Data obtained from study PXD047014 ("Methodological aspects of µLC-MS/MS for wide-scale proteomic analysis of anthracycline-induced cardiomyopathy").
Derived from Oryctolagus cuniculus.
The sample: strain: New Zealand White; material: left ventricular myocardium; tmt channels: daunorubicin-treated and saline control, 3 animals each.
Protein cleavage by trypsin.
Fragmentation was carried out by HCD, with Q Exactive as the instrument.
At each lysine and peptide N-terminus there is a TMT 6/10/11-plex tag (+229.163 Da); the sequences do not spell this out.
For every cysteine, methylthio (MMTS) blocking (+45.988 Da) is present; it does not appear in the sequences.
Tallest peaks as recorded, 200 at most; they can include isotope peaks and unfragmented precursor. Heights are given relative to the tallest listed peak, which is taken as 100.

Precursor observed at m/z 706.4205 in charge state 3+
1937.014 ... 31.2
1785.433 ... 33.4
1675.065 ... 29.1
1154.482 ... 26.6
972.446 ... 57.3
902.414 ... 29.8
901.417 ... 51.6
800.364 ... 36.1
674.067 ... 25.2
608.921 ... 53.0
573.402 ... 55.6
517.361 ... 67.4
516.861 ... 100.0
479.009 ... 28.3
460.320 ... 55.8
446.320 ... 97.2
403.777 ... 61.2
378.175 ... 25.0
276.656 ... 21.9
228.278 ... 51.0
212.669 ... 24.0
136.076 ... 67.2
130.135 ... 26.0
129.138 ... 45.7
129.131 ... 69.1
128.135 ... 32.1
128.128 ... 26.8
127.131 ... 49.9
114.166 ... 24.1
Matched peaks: 127.131 reporter, 128.128 reporter, 128.135 reporter, 129.131 reporter, 129.138 reporter, 130.135 reporter, 136.076 imm(Y), 378.175 y3-NH3, 403.777 b5++, 460.320 b6++, 516.861 b7++, 517.361 b7++ M+1, 573.402 b8++, 608.921 b9++, 800.364 y8, 901.417 y9, 902.414 y9 M+1, 972.446 y10
Matches: {"LRPLPILLATGGGYAGYR": "90%"}
Modified residues: only the fixed ones; Chemical formula: C96[13C]4H162N25[15N]O24; Monoisotopic mass: 2116.2360 Da; Share of listed intensity explained: 70%; Bond coverage: 6 of 17; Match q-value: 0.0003; Observed mass: 2116.240 Da; Order not fixed by the main ion series: L1-P5, G11-R18